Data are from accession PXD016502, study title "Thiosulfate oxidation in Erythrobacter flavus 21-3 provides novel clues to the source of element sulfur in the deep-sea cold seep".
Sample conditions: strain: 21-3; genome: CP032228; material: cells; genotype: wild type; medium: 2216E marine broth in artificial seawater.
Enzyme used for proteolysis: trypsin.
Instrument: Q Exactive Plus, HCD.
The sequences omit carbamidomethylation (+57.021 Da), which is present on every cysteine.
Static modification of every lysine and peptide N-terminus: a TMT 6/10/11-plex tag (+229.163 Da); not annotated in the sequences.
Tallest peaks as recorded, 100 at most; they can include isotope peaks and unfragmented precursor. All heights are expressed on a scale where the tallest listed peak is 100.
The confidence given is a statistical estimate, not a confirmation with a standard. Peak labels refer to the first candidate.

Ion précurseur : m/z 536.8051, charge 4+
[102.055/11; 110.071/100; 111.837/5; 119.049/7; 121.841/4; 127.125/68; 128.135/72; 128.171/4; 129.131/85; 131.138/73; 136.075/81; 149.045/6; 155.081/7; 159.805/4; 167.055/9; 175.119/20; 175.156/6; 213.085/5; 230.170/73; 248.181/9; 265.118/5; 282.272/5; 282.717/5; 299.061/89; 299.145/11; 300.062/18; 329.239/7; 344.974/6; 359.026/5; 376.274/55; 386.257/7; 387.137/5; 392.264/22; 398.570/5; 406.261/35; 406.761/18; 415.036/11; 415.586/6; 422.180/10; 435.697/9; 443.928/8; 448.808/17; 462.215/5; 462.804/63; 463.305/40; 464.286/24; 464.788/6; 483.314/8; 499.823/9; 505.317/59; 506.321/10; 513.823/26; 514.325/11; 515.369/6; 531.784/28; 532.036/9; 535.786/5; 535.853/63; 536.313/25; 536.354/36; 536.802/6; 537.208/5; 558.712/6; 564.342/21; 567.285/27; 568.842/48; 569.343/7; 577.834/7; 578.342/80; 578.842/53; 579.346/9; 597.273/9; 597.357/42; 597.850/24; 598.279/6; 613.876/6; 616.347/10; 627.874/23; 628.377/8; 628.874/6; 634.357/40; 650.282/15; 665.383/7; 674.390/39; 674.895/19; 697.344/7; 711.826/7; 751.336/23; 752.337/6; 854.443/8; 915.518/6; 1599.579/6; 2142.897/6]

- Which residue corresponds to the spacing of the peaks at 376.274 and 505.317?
  The residue matching the gap of 129.043 is glutamate (E), residue mass 129.043.

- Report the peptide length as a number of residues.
  Peptide length = 13 residues.

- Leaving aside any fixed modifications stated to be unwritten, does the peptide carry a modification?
  Nope.

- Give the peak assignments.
  immonium H (110.07), reporter ion (129.13), immonium Y (136.08), reporter ion (131.14), whole tag (230.17), reporter ion (128.14), reporter ion (127.13), b4(2+) (462.80), y2 (505.32), y1 (376.27), b6(2+) (568.84), b7(2+) (597.36), b4(2+) 13C (463.31), y3 (634.36), b9(2+) (674.39), b3(2+) (406.26), b9(2+) 13C (674.90), b3(2+) 13C (406.76), immonium E (102.06), y2 13C (506.32), y3-18 (616.35), y5 (854.44), b6(2+) 13C (569.34), GP internal (155.08), b9-18(2+) (665.38), prec(4+) (536.80), PD internal (213.09), b7(3+) (398.57)

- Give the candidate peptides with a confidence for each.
  KSHIPDGPGYEEK
Reliability: near certain, 99%